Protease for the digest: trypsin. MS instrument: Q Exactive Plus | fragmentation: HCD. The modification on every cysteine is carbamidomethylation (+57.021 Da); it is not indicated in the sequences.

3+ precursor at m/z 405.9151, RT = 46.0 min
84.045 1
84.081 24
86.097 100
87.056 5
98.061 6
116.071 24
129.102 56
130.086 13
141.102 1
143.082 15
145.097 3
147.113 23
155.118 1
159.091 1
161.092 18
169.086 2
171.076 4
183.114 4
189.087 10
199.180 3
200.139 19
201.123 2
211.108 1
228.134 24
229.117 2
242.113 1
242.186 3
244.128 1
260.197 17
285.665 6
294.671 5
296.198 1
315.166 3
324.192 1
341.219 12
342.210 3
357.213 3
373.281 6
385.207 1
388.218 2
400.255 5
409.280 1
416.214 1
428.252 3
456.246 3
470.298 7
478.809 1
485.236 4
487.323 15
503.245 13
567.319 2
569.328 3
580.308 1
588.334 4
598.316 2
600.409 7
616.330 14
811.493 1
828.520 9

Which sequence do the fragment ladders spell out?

The precursor ion (m/z 405.9151, charge 3+) has a neutral mass of 1214.723 Da.

y-ion ladder, read starting at the C-terminus, from H2O plus a proton (19.018):
y1 147.113: +128.095 = K
y2 260.197: +113.084 = L/I
y3 373.281: +113.084 = L/I
y4 487.323: +114.042 = N
y5 600.409: +113.086 = L/I
y7 828.520: +228.111 = maybe D + L/I, or E + V, or M + P; order not shown
Beyond the last y ion, up to the whole peptide (MH+): 387.21 = residues left unassigned

b ladder, starting at 1.007 for a proton, read from the N-terminus:
b2 189.087: +188.080 = maybe G + M, or S + T; order not shown
b4 388.218: +199.131 = maybe A + K; order not shown
b5 503.245: +115.027 = D
b6 616.330: +113.085 = L/I

So far the sequence reads [188.080][199.131]DLLNLLK, with masses in place of the unread parts. Leu and Ile weigh the same, so both are written L.

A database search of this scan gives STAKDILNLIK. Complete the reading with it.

188.080 = ST (calculated 188.080)
199.131 = AK (calculated 199.132)
The peptide's calculated mass is 1214.723 Da.

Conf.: 0.99
Annotation:
84.081 → K-NH3 immonium
86.097 → L/I immonium
87.056 → N immonium
129.102 → y1-H2O+
130.086 → y1-NH3+
147.113 → y1+
161.092 → a2+
171.076 → b2-H2O+
189.087 → b2+
200.139 → internal-AK
201.123 → internal-DI-CO
228.134 → internal-LN
229.117 → internal-DI
242.113 → b3-H2O+
242.186 → y2-H2O+
244.128 → internal-KD
260.197 → y2+
315.166 → internal-AKD
341.219 → internal-ILN
357.213 → internal-KDI
373.281 → y3+
388.218 → b4+
416.214 → internal-TAKD
428.252 → internal-AKDI
456.246 → internal-DILN
470.298 → y4-NH3+
478.809 → y8++
485.236 → b5-H2O+
487.323 → y4+
503.245 → b5+
588.334 → a6+
598.316 → b6-H2O+
600.409 → y5+
616.330 → b6+
811.493 → y7-NH3+
828.520 → y7+